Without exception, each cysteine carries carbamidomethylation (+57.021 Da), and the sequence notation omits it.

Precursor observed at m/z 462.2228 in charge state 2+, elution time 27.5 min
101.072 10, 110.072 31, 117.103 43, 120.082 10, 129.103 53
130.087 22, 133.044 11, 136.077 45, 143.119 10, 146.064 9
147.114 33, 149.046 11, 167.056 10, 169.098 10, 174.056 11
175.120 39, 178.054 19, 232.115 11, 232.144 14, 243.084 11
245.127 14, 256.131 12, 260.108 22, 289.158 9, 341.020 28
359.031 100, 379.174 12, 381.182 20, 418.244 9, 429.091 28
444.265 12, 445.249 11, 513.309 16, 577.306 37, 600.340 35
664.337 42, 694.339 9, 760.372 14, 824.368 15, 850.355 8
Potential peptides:
1. VCSPVM(ox)SK (99%)
Modifications: oxidation on M6
Formula: C37H66N10O13S2
Precursor mass error: +6.3 ppm
Backbone bonds with an ion: 5 of 7
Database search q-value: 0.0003
Precursor neutral mass: 922.431 Da
Order not shown by the fragments: P4-V5, M6-S7
Fragment annotation:
- 147.114: y1
- 381.182: y3
- 577.306: y5
- 289.158: y5^2
- 664.337: y6
- 824.368: y7
- 260.108: b2
- 129.103: y1-H2O
- 130.087: y1-NH3
- 513.309: y5-CH4SO
- 600.340: y6-CH4SO
- 760.372: y7-CH4SO
- 232.115: a2
- 133.044: C(cam) immonium

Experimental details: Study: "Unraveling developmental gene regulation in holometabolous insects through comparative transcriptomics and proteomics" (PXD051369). The origin of the sample is Bombyx mori. The protease used was trypsin. Spectra from Orbitrap Exploris 480, fragmentation method HCD.